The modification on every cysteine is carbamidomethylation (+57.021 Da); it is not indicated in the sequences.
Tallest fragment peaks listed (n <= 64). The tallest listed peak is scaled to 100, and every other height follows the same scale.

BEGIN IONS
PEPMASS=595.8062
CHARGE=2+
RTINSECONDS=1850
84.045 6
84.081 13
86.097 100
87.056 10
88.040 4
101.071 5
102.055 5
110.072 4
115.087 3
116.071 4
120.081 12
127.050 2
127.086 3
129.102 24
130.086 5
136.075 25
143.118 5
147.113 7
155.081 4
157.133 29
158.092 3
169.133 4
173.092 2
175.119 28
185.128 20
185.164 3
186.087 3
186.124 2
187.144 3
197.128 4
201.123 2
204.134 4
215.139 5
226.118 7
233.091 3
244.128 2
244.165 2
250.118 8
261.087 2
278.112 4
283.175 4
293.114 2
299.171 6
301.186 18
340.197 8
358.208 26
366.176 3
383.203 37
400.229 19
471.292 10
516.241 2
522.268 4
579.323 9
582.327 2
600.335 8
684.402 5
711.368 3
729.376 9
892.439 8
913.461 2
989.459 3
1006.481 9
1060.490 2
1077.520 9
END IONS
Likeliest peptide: IANYEELGPGK
ID confidence: 99%
Molecular formula: C53H83N13O18 | Monoisotopic mass: 1189.5979 Da | Intensity explained: 68% | Backbone bonds with an ion: 10 of 10 | Protein match: FAD-binding domain-containing protein (PTTT1_LOCUS11460, A0A8J9S2H2) | Protein positions: 250-260 | Observed mass: 1189.598 Da | Residues whose order the peaks leave open: none
Annotated peaks: 84.045 imm E-H2O | 84.081 imm K-NH3 | 86.097 imm L/I | 87.056 imm N | 102.055 imm E | 127.086 internal-GP-CO | 129.102 y1-H2O | 130.086 y1-NH3 | 136.075 imm Y | 147.113 y1 | 155.081 internal-GP | 157.133 a2 | 158.092 internal-AN-CO | 185.128 b2 | 186.087 internal-AN | 186.124 y2-H2O | 204.134 y2 | 250.118 internal-NY-CO | 278.112 internal-NY | 283.175 y3-H2O | 293.114 internal-YE | 299.171 b3 | 301.186 y3 | 340.197 y4-H2O | 358.208 y4 | 471.292 y5 | 582.327 y6-H2O | 600.335 y6 | 711.368 y7-H2O | 729.376 y7 | 892.439 y8 | 989.459 y9-NH3 | 1006.481 y9 | 1060.490 y10-NH3 | 1077.520 y10

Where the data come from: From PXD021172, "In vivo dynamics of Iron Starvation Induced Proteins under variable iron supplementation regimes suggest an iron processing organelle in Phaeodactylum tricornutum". Sample from Phaeodactylum tricornutum. Conditions of this sample: material: cells. Proteins were cut into peptides with trypsin. Data acquired on Q Exactive Plus.